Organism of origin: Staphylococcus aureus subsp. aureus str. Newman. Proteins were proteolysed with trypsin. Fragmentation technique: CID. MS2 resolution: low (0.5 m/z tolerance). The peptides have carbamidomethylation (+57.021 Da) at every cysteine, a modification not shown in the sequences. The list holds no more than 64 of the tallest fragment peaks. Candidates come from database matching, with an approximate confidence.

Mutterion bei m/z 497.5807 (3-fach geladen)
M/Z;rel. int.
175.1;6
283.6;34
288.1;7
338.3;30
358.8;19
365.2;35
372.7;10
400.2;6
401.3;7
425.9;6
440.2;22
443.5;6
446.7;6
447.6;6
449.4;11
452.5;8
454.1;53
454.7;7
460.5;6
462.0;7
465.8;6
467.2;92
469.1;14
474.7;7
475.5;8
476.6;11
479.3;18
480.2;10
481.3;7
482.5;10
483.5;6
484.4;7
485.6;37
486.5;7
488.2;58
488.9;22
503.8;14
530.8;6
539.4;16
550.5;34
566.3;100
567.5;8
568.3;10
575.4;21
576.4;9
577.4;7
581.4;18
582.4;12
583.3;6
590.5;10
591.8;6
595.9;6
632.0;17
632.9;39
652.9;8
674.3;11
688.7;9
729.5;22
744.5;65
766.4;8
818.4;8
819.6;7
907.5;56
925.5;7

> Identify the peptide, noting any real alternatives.
EGLKGGGYYVEYR
Reliability: almost certain, 99%

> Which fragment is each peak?
y1 175.1; y2 338.3; y5^2 365.2; b8-18^2 372.7; y3 467.2; y7^2 475.5; y8^2 or b10-18^2 503.8; y4 566.3; y4 isotope 567.5; b11-18^2 568.3; b7-18 581.4; y11^2 652.9; y5 729.5; b9 925.5

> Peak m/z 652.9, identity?
Assignment for m/z 652.9: y11^2, i.e. the last 11 residues (LKGGGYYVEYR), charge 2+.